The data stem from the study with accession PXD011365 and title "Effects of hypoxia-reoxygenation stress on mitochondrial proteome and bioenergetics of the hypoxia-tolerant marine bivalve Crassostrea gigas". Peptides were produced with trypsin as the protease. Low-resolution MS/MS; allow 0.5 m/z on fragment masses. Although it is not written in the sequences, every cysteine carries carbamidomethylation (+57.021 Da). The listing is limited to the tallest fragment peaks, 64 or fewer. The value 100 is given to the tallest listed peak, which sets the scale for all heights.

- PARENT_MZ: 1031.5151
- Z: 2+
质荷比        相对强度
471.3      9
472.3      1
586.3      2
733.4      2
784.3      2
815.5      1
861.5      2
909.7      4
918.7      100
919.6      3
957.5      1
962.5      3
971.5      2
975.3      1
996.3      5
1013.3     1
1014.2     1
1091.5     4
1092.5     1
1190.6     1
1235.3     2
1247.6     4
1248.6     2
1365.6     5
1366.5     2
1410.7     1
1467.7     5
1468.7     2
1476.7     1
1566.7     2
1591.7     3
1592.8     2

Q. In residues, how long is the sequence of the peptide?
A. 19 amino acid residues.

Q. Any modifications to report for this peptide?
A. Negative.

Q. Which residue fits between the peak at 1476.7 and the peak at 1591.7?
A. The separation is 115.0, consistent with aspartate (D) at residue mass 115.0.

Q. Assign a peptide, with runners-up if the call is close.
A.
1. LLPGDVGYGVETQFDPQAR | 99%

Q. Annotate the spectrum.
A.
918.7 → y17++
471.3 → y4
1467.7 → y13
1091.5 → y9
1247.6 → y11
909.7 → y17-H2O++
1591.7 → b15
962.5 → y8
1468.7 → y13 isotope
1248.6 → y11 isotope
1592.8 → b15 isotope
733.4 → y6
971.5 → b10
861.5 → y7
586.3 → y5
472.3 → y4 isotope
1092.5 → y9 isotope
1476.7 → b14

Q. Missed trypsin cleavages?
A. None present.

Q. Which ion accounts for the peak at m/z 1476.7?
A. What appears at m/z 1476.7 is b14, namely the first 14 residues (LLPGDVGYGVETQF), charge 1+.